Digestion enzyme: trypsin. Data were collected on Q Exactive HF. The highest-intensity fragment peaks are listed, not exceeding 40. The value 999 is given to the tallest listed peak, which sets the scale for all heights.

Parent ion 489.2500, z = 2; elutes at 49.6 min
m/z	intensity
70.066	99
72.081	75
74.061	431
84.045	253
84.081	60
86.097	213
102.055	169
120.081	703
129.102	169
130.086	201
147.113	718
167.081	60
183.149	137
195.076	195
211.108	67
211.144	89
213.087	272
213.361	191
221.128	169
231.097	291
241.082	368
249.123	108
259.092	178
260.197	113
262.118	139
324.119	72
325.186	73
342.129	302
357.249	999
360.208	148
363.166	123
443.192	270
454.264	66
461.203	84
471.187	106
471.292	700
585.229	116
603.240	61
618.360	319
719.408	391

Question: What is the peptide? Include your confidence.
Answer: EETFNPIK
Assignment confidence: 0.99

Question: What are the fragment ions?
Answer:
70.066 → P immonium
74.061 → T immonium
84.045 → E-H2O immonium
84.081 → K-NH3 immonium
86.097 → L/I immonium
102.055 → a1
120.081 → F immonium
129.102 → y1-H2O
130.086 → y1-NH3
147.113 → y1
183.149 → int PI-CO
211.144 → int PI
221.128 → int TF-CO
231.097 → a2
241.082 → b2-H2O
249.123 → int TF
259.092 → b2
260.197 → y2
262.118 → int FN
325.186 → int NPI
342.129 → b3-H2O
357.249 → y3
360.208 → y6++
363.166 → int TFN
454.264 → y4-NH3
471.292 → y4
603.240 → b5-H2O
618.360 → y5
719.408 → y6

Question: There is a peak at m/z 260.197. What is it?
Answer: Ion: y2. m/z: 260.197. Corresponds to the last 2 residues (IK), charge 1+.

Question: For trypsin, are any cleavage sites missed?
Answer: No, none.

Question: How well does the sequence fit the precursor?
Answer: The calculated m/z is 489.2506, so the error is -1.1 ppm.